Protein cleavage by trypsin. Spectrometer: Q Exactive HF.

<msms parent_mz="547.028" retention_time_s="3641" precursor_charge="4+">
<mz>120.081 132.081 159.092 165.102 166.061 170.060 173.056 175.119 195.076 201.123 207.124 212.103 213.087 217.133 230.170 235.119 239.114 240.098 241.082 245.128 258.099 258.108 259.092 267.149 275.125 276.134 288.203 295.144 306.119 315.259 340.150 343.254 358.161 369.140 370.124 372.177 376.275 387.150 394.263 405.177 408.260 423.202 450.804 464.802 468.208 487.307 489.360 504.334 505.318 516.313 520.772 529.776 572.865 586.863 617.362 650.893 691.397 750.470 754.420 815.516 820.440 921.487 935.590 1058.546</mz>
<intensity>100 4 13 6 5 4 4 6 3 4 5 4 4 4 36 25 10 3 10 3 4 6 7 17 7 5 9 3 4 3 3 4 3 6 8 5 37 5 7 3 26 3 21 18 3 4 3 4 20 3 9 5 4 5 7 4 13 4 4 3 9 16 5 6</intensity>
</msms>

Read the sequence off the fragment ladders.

A precursor at m/z 547.028 with charge 4+ means a neutral mass of 2184.083 Da.

With water plus a proton (19.018) as the starting point, the y ladder from the C-terminus reads:
y1 376.275: +357.257 = K(+229.16)
y2 505.318: +129.043 = E
y3 691.397: +186.079 = W
y4 820.440: +129.043 = E
y5 921.487: +101.047 = T
y6 1058.546: +137.059 = H
Final y -> MH+: 1126.54 = an open gap

In the b series, reading runs from the N-terminus and begins at a proton (1.007):
b2 295.144: +294.137 = a gap consistent with F + F
b3 423.202: +128.058 = Q

Given the precursor mass, the b ion at 423.202 and the y ion at 1058.546 break bonds that are 704.35 apart: an open gap

Together the steps give <294.137>Q<704.35>HTEWEK[+229.1629], with each open stretch written as its mass.

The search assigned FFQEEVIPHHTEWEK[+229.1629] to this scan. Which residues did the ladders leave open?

294.137: FF, 294.137 by calculation
704.35: EEVIPH, 704.349 by calculation
The whole peptide comes to 2184.084 Da, against 2184.083 measured.

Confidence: 99%
Fragment ions:
  376.275 y1
  505.318 y2
  691.397 y3
  820.440 y4
  921.487 y5
  1058.546 y6
  529.776 y6++
  295.144 b2
  423.202 b3
  487.307 y2-H2O
  520.772 y6-H2O++
  267.149 a2
  207.124 int. PH-CO
  235.119 int. PH
  239.114 int. HT
  240.098 int. QE-H2O
  241.082 int. EE-H2O
  258.108 int. QE
  259.092 int. EE
  275.125 int. HH
  276.134 int. FQ
  340.150 int. EEV-H2O
  358.161 int. EEV
  369.140 int. QEE-H2O
  372.177 int. PHH
  387.150 int. QEE
  405.177 int. FQE
  120.081 immonium F
  159.092 immonium W
  230.170 whole tag